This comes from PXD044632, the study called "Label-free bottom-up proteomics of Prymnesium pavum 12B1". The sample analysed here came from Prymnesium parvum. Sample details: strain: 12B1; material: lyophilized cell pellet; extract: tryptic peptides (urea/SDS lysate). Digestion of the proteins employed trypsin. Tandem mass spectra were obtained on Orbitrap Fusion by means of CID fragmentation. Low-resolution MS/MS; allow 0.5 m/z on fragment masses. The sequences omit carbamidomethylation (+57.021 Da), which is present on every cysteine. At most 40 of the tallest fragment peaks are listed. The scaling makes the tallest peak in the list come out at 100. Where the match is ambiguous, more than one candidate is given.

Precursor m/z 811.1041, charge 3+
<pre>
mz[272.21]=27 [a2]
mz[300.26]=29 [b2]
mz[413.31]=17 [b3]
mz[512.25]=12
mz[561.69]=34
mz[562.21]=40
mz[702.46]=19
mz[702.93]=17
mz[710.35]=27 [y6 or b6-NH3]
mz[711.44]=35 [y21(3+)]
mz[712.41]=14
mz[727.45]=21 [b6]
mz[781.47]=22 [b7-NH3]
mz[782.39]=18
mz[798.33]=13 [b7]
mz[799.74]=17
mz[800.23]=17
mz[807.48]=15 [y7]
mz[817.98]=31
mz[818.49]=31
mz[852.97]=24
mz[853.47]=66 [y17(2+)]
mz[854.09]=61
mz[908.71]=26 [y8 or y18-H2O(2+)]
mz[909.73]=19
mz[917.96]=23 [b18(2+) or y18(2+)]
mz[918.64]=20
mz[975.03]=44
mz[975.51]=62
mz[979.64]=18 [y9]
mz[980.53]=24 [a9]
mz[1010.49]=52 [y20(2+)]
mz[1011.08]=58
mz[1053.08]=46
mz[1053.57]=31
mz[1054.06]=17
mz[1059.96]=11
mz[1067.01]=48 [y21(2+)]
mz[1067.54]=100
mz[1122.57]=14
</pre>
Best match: WLLANEAPLSNSGVATPLHTLAR - probable, 90%
Calculated monoisotopic mass: 2430.3019 Da | Error: -4.7 ppm | Explained intensity: 38% | Cleavages seen: 6 of 22 | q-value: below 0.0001 | Stretches of unproven order: W1-L2, A4-E6, P8-V14, A15-T16, P17-R23